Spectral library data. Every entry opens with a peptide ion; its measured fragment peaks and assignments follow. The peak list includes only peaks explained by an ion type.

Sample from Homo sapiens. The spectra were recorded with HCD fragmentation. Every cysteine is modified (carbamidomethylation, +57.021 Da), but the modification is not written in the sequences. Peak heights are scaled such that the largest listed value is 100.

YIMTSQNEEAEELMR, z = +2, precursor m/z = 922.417
1335.591 = 37 = y11
1120.504 = 42 = y9
877.412 = 37 = y7
748.371 = 43 = y6
419.243 = 14 = y3
306.161 = 11 = y2
277.155 = 40 = b2
249.161 = 100 = a2
175.120 = 9 = y1
136.076 = 57 = imm(Y)
Probability correct: 0.99

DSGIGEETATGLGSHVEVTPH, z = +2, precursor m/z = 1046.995
1840.840 = 9 = b19
1822.833 = 4 = b19-H2O
1740.813 = 12 = b18+i
1739.795 = 7 = b18
1720.818 = 8 = y17
1640.740 = 8 = b17
1534.753 = 4 = y15
1511.697 = 8 = b16
1405.691 = 13 = y14
1304.653 = 14 = y13
1233.628 = 21 = y12
1132.569 = 25 = y11
1075.555 = 7 = y10
1037.999 = 13 = p-H2O(2+)
962.472 = 30 = y9
961.416 = 3 = b10
945.964 = 8 = y19(2+)
943.405 = 8 = b10-H2O
905.450 = 7 = y8
861.415 = 16 = b18-H2O(2+)
860.914 = 10 = y17(2+)
860.370 = 8 = b9
851.917 = 11 = y17-H2O(2+)
842.362 = 6 = b9-H2O
818.416 = 8 = y7
789.322 = 7 = b8
771.325 = 8 = b8-H2O
688.281 = 8 = b7
681.354 = 9 = y6
670.267 = 8 = b7-H2O
653.341 = 3 = y13(2+)+i
652.835 = 3 = y13(2+)
582.290 = 15 = y5
564.276 = 4 = y5-H2O
559.238 = 9 = b6
541.226 = 9 = b6-H2O
453.251 = 4 = y4
430.192 = 4 = b5
373.176 = 7 = b4
354.178 = 22 = y3
345.178 = 17 = a4
336.167 = 8 = y3-H2O
260.088 = 24 = b3
253.130 = 100 = y2
242.077 = 21 = b3-H2O
235.119 = 53 = y2-H2O
187.072 = 4 = GE internal
185.057 = 7 = b2-H2O
156.077 = 62 = y1
110.072 = 26 = imm(H)
Probability correct: 0.99

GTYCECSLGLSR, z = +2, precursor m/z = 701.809
1081.474 = 50 = y9
921.446 = 55 = y8
903.433 = 4 = y8-H2O
792.401 = 58 = y7
632.371 = 31 = y6
545.340 = 15 = y5
541.242 = 12 = y9(2+)
453.141 = 4 = YCE internal
432.255 = 40 = y4
375.231 = 9 = y3
324.100 = 9 = YC internal
304.130 = 20 = b3-H2O
290.081 = 21 = CE internal
262.148 = 15 = y2
262.085 = 7 = CE-CO internal
175.119 = 23 = y1
159.076 = 8 = b2
136.075 = 100 = imm(Y)
133.043 = 24 = imm(C(cam))
131.081 = 8 = a2
112.087 = 3 = imm(R-NH3)
Probability correct: 0.99